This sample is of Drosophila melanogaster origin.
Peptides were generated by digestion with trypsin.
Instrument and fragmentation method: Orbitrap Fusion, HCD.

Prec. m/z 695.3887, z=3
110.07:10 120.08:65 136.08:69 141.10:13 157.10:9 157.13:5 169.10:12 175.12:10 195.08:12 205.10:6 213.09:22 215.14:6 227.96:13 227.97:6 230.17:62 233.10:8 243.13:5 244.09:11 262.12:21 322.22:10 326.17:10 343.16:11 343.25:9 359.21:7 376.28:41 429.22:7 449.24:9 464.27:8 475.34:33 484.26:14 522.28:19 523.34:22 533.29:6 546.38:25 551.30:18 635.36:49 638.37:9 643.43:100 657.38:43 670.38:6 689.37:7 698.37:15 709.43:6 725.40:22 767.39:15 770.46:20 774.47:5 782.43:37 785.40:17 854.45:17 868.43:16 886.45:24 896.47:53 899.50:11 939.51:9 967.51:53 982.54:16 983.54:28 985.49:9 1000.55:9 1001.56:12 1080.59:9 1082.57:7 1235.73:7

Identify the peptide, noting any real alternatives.
* (tmt)-EYLFNAIETMPAVK(tmt) 0.99

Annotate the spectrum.
120.08 -> Imm-F | 136.08 -> Imm-Y | 141.10 -> int. PA-CO | 169.10 -> int. PA | 205.10 -> int. TM-CO | 215.14 -> int. IE-CO | 230.17 -> cleaved tag | 233.10 -> int. TM | 243.13 -> int. IE | 262.12 -> int. FN | 322.22 -> y4²⁺ | 359.21 -> b1 | 376.28 -> y1 | 475.34 -> y2 | 522.28 -> b2 | 546.38 -> y3 | 635.36 -> b3 | 643.43 -> y4 | 725.40 -> y11²⁺ | 774.47 -> y5 | 782.43 -> b4 | 896.47 -> b5 | 939.51 -> a6 | 967.51 -> b6 | 1080.59 -> b7

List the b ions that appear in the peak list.
b1, b2, b3, b4, b5, b6 and b7.

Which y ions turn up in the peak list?
y1, y2, y3, y4, y5 and y11.